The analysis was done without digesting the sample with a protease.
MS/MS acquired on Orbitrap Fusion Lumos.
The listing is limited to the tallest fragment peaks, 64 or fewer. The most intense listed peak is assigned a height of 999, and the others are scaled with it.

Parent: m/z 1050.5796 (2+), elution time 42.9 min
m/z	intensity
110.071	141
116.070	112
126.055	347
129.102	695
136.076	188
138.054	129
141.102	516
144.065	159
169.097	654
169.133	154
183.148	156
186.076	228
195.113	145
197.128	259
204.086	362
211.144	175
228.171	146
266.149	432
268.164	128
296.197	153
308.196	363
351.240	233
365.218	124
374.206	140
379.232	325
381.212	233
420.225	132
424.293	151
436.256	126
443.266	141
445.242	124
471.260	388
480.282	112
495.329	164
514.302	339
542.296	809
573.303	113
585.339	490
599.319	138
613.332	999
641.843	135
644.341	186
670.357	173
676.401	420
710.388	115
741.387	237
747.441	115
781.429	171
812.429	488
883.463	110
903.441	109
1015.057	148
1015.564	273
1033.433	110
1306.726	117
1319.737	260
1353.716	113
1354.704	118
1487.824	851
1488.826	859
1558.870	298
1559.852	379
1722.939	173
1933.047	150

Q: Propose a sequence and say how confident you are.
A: APPLYAPAPVAYAAAPVVKAY
Certainty: very high, 99%
Alternative assignments: nothing close

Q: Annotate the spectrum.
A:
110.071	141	none
116.070	112	none
126.055	347	none
129.102	695	none
136.076	188	imm. Y
138.054	129	none
141.102	516	a2
144.065	159	none
169.097	654	b2
169.133	154	none
183.148	156	none
186.076	228	none
195.113	145	none
197.128	259	none
204.086	362	none
211.144	175	none
228.171	146	none
266.149	432	b3
268.164	128	int(APV)
296.197	153	int(PVV)
308.196	363	int(PPL)
351.240	233	a4
365.218	124	int(PAPV)
374.206	140	int(PLY)
379.232	325	b4
381.212	233	y3
420.225	132	none
424.293	151	int(PVVK)
436.256	126	int(PAPVA)
443.266	141	none
445.242	124	int(PLYA)
471.260	388	int(PPLY)
480.282	112	y4
495.329	164	int(PVVKA)
514.302	339	a5
542.296	809	b5
573.303	113	int(PVAYAA)
585.339	490	a6
599.319	138	int(PAPVAY)
613.332	999	b6
641.843	135	none
644.341	186	none
670.357	173	none
676.401	420	y6
710.388	115	b7
741.387	237	none
747.441	115	y7
781.429	171	b8
812.429	488	none
883.463	110	none
903.441	109	none
1015.057	148	y20++
1015.564	273	y20++ iso1
1033.433	110	none
1306.726	117	none
1319.737	260	y13
1353.716	113	b14
1354.704	118	none
1487.824	851	y15
1488.826	859	y15 iso1
1558.870	298	y16
1559.852	379	none
1722.939	173	none
1933.047	150	none